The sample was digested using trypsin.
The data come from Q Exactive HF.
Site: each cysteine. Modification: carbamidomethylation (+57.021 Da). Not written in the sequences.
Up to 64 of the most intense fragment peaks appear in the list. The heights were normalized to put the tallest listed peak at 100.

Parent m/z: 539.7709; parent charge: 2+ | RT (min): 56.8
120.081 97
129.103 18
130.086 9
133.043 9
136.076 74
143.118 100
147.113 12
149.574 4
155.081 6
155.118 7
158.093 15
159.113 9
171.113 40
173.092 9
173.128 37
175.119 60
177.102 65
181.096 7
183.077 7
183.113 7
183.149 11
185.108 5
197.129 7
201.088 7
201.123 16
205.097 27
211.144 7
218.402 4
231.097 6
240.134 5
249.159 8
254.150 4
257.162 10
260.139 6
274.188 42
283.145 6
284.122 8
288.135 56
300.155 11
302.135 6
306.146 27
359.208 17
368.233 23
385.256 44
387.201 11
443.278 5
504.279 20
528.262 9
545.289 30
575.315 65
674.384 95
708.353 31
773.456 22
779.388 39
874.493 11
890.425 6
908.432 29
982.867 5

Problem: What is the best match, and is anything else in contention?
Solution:
1. GLEAYCPLR - very high

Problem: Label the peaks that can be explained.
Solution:
| m/z | ion |
|---|---|
| 175.119 | y1 |
| 385.256 | y3 |
| 545.289 | y4 |
| 708.353 | y5 |
| 779.388 | y6 |
| 908.432 | y7 |
| 171.113 | b2 |
| 300.155 | b3 |
| 158.093 | y1-NH3 |
| 368.233 | y3-NH3 |
| 528.262 | y4-NH3 |
| 890.425 | y7-H2O |
| 143.118 | a2 |
| 133.043 | C(cam) immonium |
| 136.076 | Y immonium |
Apparently also in the isolation window: GFTVVATEVR (2+, m/z 539.80): b2 205.097, y2 274.188, b3 306.146, y4 504.279, y5 575.315, y6 674.384, y7 773.456